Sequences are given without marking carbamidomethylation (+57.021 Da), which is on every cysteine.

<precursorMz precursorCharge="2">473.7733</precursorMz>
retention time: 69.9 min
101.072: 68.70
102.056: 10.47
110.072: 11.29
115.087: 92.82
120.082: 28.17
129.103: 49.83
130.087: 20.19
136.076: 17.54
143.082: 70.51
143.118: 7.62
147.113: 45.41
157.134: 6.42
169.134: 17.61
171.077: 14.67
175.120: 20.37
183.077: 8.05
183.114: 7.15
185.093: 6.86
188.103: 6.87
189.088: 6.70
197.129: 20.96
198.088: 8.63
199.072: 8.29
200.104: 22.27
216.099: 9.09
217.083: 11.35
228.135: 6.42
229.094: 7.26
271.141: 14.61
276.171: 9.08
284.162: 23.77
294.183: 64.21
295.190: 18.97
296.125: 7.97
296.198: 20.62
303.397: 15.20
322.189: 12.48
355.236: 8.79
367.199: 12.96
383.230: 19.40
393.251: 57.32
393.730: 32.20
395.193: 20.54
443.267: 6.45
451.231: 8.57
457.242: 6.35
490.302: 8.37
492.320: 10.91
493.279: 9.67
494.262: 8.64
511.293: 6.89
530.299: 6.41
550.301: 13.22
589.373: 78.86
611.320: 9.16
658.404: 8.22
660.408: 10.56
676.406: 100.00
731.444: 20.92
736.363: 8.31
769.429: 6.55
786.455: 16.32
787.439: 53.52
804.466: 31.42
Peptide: AAQSPVVFK, probability 0.99
Mods: none
Formula: C44H71N11O12
Calculated mass: 945.5284 Da
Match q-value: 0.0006
Measured neutral mass: 945.532 Da
Peptide ends: one end was not made by the enzyme
Stretches of unproven order: none
Peaks accounted for: 147.113 = y1, 294.183 = y2, 393.251 = y3, 492.320 = y4, 589.373 = y5, 295.190 = y5(2+), 676.406 = y6, 804.466 = y7, 143.082 = b2, 271.141 = b3, 129.103 = y1-H2O, 130.087 = y1-NH3, 276.171 = y2-H2O, 786.455 = y7-H2O, 787.439 = y7-NH3, 393.730 = y7-H2O(2+), 115.087 = a2, 169.134 = int PV-CO, 185.093 = int SP, 188.103 = int QS-CO, 197.129 = int PV, 198.088 = int QS-H2O, 200.104 = int AQ, 216.099 = int QS, 284.162 = int SPV, 296.198 = int PVV, 383.230 = int SPVV, 443.267 = int PVVF, 101.072 = imm(Q), 120.082 = imm(F)

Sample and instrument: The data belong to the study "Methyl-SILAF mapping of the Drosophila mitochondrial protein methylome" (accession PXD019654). The sample under study is from Drosophila melanogaster. The study maps mitochondrial protein methylation in Drosophila larvae using stable isotope labelling of amino acids in flies (methyl-SILAF) on holidic food. These runs appear to test whether folate species contribute methyl groups to proteins: larvae were fed heavy-labelled serine and total lysates were compared with a background run. Proteolytic enzyme: trypsin. Fragmentation by HCD.